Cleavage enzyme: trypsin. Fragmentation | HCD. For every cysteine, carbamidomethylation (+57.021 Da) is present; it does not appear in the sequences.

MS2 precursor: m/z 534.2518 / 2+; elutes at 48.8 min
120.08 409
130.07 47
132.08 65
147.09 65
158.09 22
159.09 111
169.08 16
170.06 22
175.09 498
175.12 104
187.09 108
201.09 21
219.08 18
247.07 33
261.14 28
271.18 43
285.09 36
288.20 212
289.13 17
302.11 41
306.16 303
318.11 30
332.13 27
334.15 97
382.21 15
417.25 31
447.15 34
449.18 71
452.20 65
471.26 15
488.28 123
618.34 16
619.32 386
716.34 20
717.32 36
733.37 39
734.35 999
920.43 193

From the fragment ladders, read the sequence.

Precursor: m/z 534.2518; charge: 2+; neutral mass: 1066.489 Da.

y ladder (C-terminus first), start = water + proton (19.018):
y1 175.12: +156.10 = R
y2 288.20: +113.08 = L/I
y3 417.25: +129.05 = perhaps E
y4 488.28: +71.03 = A
y5 619.32: +131.04 = M
y6 734.35: +115.03 = D
y7 920.43: +186.08 = W
Intact peptide (MH+) less the final y ion: 147.07 = F

b fragments, read from the N-terminus, starting with one proton (1.007):
b2 334.15: +333.14 = a gap that fits F + W (order open)
b3 449.18: +115.03 = D

The steps fix FWDMA[129.05 Da]LR, where a mass stands for residues that they leave open. Each L may be isoleucine.

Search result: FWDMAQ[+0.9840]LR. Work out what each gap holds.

Q[+0.9840] accounts for the 129.05 gap (calc. 129.043).
Peptide mass: 1066.491 Da (calculated).

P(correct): 0.99
Peak identities:
175.12	y1 +R
288.20	y2 +L
417.25	y3 +Q[+0.9840]
488.28	y4 +A
619.32	y5 +M
734.35	y6 +D
920.43	y7 +W
334.15	b2 +FW
449.18	b3 +D
158.09	y1-17
271.18	y2-17
471.26	y4-17
716.34	y6-18
717.32	y6-17
452.20	y7-17^2+
306.16	a2
201.09	internal AQ[+0.9840]
219.08	internal DM-28
247.07	internal DM
302.11	internal WD
318.11	internal DMA
332.13	internal MAQ[+0.9840]
447.15	internal DMAQ[+0.9840]
120.08	immonium F
159.09	immonium W